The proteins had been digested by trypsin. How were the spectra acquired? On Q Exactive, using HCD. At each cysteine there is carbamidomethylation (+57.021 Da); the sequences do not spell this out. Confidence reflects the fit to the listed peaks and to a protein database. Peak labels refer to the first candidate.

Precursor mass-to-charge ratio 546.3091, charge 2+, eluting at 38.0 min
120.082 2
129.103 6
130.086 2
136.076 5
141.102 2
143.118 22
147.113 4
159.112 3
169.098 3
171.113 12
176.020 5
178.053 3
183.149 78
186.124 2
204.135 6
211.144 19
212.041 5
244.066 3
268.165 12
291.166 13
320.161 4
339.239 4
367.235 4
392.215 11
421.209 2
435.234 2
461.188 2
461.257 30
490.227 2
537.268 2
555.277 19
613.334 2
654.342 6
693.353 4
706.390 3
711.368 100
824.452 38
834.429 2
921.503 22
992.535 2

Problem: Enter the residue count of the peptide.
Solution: Residue count: 11.

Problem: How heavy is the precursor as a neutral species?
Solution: With 1.00728 as the proton mass, (m/z − 1.00728) × 2 = 1090.604 Da.

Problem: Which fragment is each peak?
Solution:
y1	147.113
y2	204.135
y3	291.166
y4	392.215
y5	555.277
y6	654.342
y7	711.368
y8	824.452
y9	921.503
y9++	461.257
y10	992.535
b2	171.113
b3	268.165
y1-H2O	129.103
y1-NH3	130.086
y2-H2O	186.124
y5-H2O	537.268
y7-H2O	693.353
a2	143.118
internal-AP-CO	141.102
internal-AP	169.098
internal-PI-CO	183.149
internal-PI	211.144
internal-GVY	320.161
internal-PIGV	367.235
internal-GVYT	421.209
imm(Y)	136.076

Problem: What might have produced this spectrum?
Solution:
#1 VAPIGVYTSGK, probability 0.99

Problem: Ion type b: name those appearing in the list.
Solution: b2 and b3.

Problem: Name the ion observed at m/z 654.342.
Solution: The peak at m/z 654.342 comes from y6, that is, the last 6 residues (VYTSGK), charge 1+.

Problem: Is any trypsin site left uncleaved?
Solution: Zero.